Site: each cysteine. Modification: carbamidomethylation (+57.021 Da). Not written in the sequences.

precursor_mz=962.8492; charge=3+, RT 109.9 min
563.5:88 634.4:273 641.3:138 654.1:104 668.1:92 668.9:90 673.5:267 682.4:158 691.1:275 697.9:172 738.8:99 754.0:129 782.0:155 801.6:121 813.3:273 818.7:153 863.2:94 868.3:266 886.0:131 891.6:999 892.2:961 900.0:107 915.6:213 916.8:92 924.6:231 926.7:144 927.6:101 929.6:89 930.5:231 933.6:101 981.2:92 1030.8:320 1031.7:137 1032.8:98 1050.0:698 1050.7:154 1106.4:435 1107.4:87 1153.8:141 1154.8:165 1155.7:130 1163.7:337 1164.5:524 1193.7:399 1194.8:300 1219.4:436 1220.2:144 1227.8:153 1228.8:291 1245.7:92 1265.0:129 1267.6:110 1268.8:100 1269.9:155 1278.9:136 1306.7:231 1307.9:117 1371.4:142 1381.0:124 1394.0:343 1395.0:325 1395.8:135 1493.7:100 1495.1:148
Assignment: VDAFQDLHNLNLLSLYDNKLQTIAK 0.99
Mods: none
Formula: C130H208N34O40
Monoisotopic mass: 2885.5287 Da
Mass error: -1.0 ppm
Intensity explained: 51%
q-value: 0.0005
Protein match: Slit homolog 2 protein (SLIT2, A0A8V0Y6V4)
Location: 392-416
Species: Gallus gallus
Order not shown by the fragments: V1-D2, A3-F4, N9-N11, Q21-T22, I23-K25
Interpreted peaks:
634.4: b11++
654.1: y11++
673.5: y6
691.1: b12++
754.0: y13++
782.0: b14-H2O++
801.6: y7
891.6: y23+++
915.6: y8
981.2: y17++
1030.8: y9
1031.7: y9 isotope
1050.0: y18++
1106.4: y19++
1163.7: y20++
1164.5: b20++
1193.7: y10
1194.8: y10 isotope
1227.8: y21++
1267.6: b11
1278.9: b22++
1306.7: y11
1307.9: y11 isotope
1394.0: y24++ or y12
1493.7: b13

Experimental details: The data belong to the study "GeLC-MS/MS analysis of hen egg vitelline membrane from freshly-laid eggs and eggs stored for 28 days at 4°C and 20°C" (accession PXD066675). The sample analysed here came from Gallus gallus. Sample details: strain: Lohmann Tradition laying hens; material: egg vitelline membrane; time: 28 days storage; treatment: storage at 20 °C. The digestion used trypsin. MS/MS acquired on LTQ Orbitrap Velos. The fragment scans are low resolution (about ±0.5 m/z).